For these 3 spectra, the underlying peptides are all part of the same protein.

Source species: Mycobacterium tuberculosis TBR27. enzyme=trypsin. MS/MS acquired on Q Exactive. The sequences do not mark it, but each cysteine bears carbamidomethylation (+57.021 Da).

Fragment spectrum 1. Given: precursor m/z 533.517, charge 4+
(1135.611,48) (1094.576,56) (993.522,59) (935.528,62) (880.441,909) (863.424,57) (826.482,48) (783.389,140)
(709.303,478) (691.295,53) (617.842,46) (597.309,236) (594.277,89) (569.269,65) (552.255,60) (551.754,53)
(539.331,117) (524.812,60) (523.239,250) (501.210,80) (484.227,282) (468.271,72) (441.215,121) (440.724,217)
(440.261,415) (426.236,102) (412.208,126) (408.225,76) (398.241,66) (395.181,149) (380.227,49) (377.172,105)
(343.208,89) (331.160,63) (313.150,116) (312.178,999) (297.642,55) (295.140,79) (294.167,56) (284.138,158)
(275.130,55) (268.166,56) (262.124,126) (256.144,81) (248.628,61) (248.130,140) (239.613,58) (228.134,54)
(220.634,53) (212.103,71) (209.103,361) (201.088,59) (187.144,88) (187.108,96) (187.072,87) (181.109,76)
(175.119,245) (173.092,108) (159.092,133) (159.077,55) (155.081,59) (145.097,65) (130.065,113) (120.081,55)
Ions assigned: [(175.12, "y1 +R"), (312.18, "y2 +H"), (484.23, "y4 +GD"), (597.31, "y5 +L"), (783.39, "y6 +W"), (880.44, "y7 +P"), (440.72, "y7++"), (993.52, "y8 +L"), (1094.58, "y9 +T"), (209.10, "b2 +HA"), (395.18, "b3 +W"), (523.24, "b4 +Q"), (262.12, "b4++"), (594.28, "b5 +A"), (297.64, "b5++"), (709.30, "b6 +D"), (294.17, "y2-H2O"), (377.17, "b3-H2O"), (691.30, "b6-H2O"), (181.11, "a2"), (145.10, "internal TA-CO"), (155.08, "internal TA-H2O"), (159.08, "internal GT"), (173.09, "internal TA"), (187.07, "internal AD"), (256.14, "internal PW-CO"), (284.14, "internal PW"), (331.16, "internal GTAT"), (501.21, "internal WQAD"), (569.27, "internal PWLGD"), (159.09, "imm(W)")]
Candidates:
- HAWQADVGTATLPWLGDHR, probability 99%

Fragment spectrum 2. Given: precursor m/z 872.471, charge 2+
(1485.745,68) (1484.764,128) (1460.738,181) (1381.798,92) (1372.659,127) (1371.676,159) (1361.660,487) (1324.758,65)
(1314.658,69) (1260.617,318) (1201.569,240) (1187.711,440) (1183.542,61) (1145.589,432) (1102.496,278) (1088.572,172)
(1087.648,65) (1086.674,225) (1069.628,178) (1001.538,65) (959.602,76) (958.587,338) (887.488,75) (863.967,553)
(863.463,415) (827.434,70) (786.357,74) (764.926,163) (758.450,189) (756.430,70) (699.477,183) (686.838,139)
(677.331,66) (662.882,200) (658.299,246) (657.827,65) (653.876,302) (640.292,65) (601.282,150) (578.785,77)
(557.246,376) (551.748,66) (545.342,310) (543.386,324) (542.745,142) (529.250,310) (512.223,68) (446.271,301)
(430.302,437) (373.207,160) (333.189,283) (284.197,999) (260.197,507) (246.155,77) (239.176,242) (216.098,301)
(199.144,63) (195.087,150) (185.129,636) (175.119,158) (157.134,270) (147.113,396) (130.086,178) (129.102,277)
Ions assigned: [(147.11, "y1 +K"), (260.20, "y2 +I"), (430.30, "y4 +GL"), (543.39, "y5 +L"), (699.48, "y7 +GV"), (958.59, "y10 +STA"), (1187.71, "y12 +TQ"), (1324.76, "y13 +H"), (662.88, "y13++"), (1381.80, "y14 +G"), (764.93, "y15++ +F"), (216.10, "b2 +TN"), (557.25, "b5 +FGH"), (658.30, "b6 +T"), (786.36, "b7 +Q"), (1102.50, "b11"), (551.75, "b11++"), (1201.57, "b12 +V"), (601.28, "b12++"), (1314.66, "b13 +L"), (657.83, "b13++"), (1371.68, "b14 +G"), (1484.76, "b15 +L"), (129.10, "y1-H2O"), (130.09, "y1-NH3"), (1069.63, "y11-NH3"), (653.88, "y13-H2O++"), (640.29, "b6-H2O"), (542.75, "b11-H2O++"), (1183.54, "b12-H2O"), (677.33, "b14-H2O++"), (529.25, "a5"), (863.46, "precursor-H2O++"), (863.97, "precursor-NH3++"), (195.09, "internal GH"), (284.20, "internal LGL"), (959.60, "y10 isotope"), (1372.66, "b14 isotope"), (1485.75, "b15 isotope")]
Candidates:
- TNFGHTQSTAGVLGLIK, probability 99%

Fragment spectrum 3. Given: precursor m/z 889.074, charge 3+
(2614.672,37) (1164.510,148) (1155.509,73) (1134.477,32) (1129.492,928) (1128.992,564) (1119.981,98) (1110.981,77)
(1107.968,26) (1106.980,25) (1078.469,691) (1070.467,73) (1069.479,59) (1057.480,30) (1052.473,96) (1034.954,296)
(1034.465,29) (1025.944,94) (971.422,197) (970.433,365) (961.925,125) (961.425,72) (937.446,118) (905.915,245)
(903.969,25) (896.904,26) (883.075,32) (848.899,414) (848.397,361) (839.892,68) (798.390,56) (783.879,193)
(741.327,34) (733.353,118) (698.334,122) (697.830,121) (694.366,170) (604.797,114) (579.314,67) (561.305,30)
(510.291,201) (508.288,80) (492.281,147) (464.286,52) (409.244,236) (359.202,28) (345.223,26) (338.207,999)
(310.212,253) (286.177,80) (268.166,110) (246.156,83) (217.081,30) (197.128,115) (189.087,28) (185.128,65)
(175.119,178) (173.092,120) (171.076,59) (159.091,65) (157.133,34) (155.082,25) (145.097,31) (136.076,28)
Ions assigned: [(175.12, "y1 +R"), (246.16, "y2 +A"), (345.22, "y3 +V"), (508.29, "y4 +Y"), (694.37, "y5 +W"), (937.45, "y7 +NE"), (1052.47, "y8 +D"), (604.80, "y9++ +R"), (697.83, "y10++ +W"), (733.35, "y11++ +A"), (783.88, "y12++ +T"), (848.40, "y13++ +E"), (905.92, "y14++ +D"), (1034.95, "y16++ +EE"), (1078.47, "y17++ +S"), (1128.99, "y18++ +T"), (1164.51, "y19++ +A"), (338.21, "b3 +[-17.0265]-QLL"), (409.24, "b4 +A"), (510.29, "b5 +T"), (970.43, "b9"), (1034.47, "y8-H2O"), (896.90, "y14-H2O++"), (961.43, "y15-H2O++"), (961.93, "y15-NH3++"), (1025.94, "y16-H2O++"), (1119.98, "y18-H2O++"), (1155.51, "y19-H2O++"), (492.28, "b5-H2O"), (579.31, "b6-H2O"), (1070.47, "b18-H2O++"), (197.13, "a2"), (310.21, "a3"), (883.08, "precursor-H2O+++"), (145.10, "internal AT-CO"), (155.08, "internal AT-H2O"), (157.13, "internal LA-CO"), (171.08, "internal TS-H2O"), (173.09, "internal AT"), (185.13, "internal LA"), (189.09, "internal TS"), (217.08, "internal SE"), (268.17, "internal LAT-H2O"), (286.18, "internal LAT"), (136.08, "imm(Y)"), (159.09, "imm(W)"), (698.33, "y10++ isotope"), (848.90, "y13++ isotope"), (971.42, "b9 isotope"), (1129.49, "y18++ isotope")]
Candidates:
- [-17.0265]-QLLATSEEDETAWRDNEWYVAR, probability 99%

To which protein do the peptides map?
Phthioceranic/hydroxyphthioceranic acid synthase (pks2, P9WQE9).